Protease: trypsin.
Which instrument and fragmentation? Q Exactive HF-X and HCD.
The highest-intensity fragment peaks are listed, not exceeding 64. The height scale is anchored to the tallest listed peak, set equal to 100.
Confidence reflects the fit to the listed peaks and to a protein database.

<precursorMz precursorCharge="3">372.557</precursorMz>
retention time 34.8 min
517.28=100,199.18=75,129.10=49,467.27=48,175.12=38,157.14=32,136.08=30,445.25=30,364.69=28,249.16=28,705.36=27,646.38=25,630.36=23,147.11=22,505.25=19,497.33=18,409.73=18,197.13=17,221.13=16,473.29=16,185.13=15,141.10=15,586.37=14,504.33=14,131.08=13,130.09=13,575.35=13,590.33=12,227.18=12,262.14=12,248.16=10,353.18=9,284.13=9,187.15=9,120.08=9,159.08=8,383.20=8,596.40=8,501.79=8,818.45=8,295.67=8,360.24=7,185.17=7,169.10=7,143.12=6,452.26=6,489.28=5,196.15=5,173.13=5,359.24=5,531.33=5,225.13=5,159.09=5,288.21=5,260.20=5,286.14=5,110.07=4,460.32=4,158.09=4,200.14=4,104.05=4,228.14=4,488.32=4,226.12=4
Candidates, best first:
1. ILALDTEKGR - 99%
Modifications: none | Intensity explained: 26% | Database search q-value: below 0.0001 | Protein's organism: Leuconostoc gelidum
Ions assigned: 158.09 y1-NH3, 175.12 y1, 199.18 a2, 227.18 b2, 295.67 y5++, 353.18 y6++, 360.24 y3, 409.73 y7++, 445.25 y8++, 489.28 y4, 501.79 y9++, 590.33 y5, 705.36 y6, 818.45 y7